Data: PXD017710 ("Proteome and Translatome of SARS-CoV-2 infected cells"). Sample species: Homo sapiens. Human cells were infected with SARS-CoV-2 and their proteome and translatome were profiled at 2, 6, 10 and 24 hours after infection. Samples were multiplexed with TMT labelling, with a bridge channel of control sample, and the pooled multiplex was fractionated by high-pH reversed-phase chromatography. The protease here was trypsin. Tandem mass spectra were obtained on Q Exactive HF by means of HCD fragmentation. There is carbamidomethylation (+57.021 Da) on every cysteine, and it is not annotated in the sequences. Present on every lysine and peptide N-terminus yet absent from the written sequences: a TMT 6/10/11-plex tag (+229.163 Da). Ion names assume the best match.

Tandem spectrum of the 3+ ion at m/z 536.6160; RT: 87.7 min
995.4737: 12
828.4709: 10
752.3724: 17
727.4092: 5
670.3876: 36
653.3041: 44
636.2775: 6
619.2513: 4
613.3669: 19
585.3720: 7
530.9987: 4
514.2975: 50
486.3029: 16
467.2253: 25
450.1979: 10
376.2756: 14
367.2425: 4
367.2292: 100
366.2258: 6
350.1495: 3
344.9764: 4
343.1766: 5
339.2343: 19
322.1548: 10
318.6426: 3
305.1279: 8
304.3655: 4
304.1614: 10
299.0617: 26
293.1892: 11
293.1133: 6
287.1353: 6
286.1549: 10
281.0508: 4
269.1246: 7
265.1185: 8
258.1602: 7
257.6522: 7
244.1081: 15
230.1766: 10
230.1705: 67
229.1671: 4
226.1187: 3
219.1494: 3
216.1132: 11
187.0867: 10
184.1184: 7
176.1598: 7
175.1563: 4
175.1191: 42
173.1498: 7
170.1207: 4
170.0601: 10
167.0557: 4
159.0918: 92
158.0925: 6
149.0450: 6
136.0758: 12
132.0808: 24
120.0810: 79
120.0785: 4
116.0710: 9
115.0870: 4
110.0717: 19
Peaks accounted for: 110.0717 (immonium H); 120.0810 (immonium F); 136.0758 (immonium Y); 158.0925 (y1-NH3+); 159.0918 (immonium W); 175.1191 (y1+); 184.1184 (b1++); 216.1132 (internal GW-CO); 230.1705 (intact tag); 244.1081 (internal GW); 257.6522 (b2++); 258.1602 (internal WV-CO); 265.1185 (internal YE-CO); 286.1549 (internal WV); 287.1353 (y2-NH3+); 293.1133 (internal YE); 304.1614 (y2+); 318.6426 (y4-NH3++); 322.1548 (internal WY-CO); 339.2343 (a1+); 343.1766 (internal VGW); 350.1495 (internal WY); 367.2292 (b1+); 450.1979 (y3-NH3+); 467.2253 (y3+); 486.3029 (a2+); 514.2975 (b2+); 585.3720 (a3+); 613.3669 (b3+); 636.2775 (y4-NH3+); 653.3041 (y4+); 670.3876 (b4+); 752.3724 (y5+); 995.4737 (y7+)
Leading candidate: HFVGWVWYER
Conf.: very high, 99%
Molecular formula: C77[13C]4H107N18[15N]O16
Calculated mass: 1606.8248 Da
Precursor mass error: +0.9 ppm
Intensity explained: 78%
Backbone bonds with an ion: 9 of 9
Measured neutral mass: 1606.826 Da
Order not fixed by the main ion series: none